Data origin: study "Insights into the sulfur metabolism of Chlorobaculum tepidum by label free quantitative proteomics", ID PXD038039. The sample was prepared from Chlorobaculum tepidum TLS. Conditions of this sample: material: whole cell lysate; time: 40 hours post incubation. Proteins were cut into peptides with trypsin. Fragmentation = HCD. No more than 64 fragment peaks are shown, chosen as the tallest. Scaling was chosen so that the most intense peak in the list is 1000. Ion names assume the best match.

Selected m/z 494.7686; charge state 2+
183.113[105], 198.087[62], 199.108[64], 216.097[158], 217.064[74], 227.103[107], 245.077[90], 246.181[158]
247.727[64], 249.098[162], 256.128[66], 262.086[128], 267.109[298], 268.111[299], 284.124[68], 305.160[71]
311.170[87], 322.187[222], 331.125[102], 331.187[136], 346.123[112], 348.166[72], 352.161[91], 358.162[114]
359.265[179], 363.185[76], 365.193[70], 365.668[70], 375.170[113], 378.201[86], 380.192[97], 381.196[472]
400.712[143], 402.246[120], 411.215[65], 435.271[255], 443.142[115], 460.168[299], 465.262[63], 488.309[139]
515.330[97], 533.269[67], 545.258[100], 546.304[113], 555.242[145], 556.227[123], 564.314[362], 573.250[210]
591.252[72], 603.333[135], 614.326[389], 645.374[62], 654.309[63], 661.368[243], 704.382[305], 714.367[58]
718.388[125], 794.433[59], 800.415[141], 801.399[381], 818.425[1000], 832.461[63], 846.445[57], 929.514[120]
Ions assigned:
246.181: y2
331.125: int(NTD)
346.123: int(TDE)
358.162: int(DEL)
359.265: y3
400.712: y7-H2O 2+
460.168: int(NTDE)
488.309: y4
603.333: y5
704.382: y6
800.415: y7-H2O
801.399: y7-NH3
818.425: y7
ID: GINTDELVK
Confidence: firm
Monoisotopic mass: 987.5237 Da; Error: -1.0 ppm; Bond coverage: 6 of 8; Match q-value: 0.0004; Protein: Outer membrane lipoprotein Blc (CT1096, Q8KDF4); Residues whose order the peaks leave open: G1-I2, V8-K9
Likely also present: QVHQDGTGPEIFR (3+, m/z 495.25): y2 322.187, b3 365.193, y3 435.271, y4 564.314, y5 661.368, y6 718.388